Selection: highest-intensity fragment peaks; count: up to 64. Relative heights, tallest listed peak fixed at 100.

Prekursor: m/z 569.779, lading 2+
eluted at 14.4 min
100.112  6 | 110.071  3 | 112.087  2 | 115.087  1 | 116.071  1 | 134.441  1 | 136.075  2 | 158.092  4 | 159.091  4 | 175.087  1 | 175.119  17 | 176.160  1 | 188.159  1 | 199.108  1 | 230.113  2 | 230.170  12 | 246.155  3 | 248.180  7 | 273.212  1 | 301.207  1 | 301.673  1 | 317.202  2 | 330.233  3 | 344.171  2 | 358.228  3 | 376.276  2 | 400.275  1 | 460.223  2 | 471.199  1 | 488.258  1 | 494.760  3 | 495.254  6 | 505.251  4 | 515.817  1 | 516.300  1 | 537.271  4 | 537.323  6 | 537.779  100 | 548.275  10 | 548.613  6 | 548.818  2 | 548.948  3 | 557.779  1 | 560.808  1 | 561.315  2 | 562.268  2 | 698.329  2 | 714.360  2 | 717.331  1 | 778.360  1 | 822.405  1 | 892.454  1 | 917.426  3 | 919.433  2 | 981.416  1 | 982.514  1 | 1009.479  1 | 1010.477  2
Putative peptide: (tmt)-QM(ox)EGSWR (prob. 0.90)
Mods: a TMT 6/10/11-plex tag on the N-terminus and oxidation on M2
Formula: C45[13C]4H76N13[15N]O15S
Theoretical neutral mass: 1137.5440 Da
Matched intensity: 59%
Bonds covered: 4 of 6
Protein match: Outer membrane protein assembly factor BamD (DQK91_06850, A0A6P1ZJD9)
Residues: 231-237
Organism: Oceanidesulfovibrio marinus
Order taken from the database: M2-E3, G4-S5
Peak identities: 112.087 imm R-NH3, 158.092 y1-NH3, 159.091 imm W, 175.119 y1, 230.170 whole tag, 330.233 a1, 344.171 y2-NH3, 358.228 b1, 505.251 y4, 537.779 parent-CH4SO 2+, 714.360 b5-CH4SO, 717.331 y6-CH4SO, 778.360 b5

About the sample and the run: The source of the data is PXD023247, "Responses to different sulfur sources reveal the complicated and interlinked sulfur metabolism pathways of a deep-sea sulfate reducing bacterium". Species: Oceanidesulfovibrio marinus. Recorded for this sample: run type: fraction series; strain: CS1; material: cells. Digestion was done with trypsin. Mass spectrometer Q Exactive Plus, fragmentation HCD.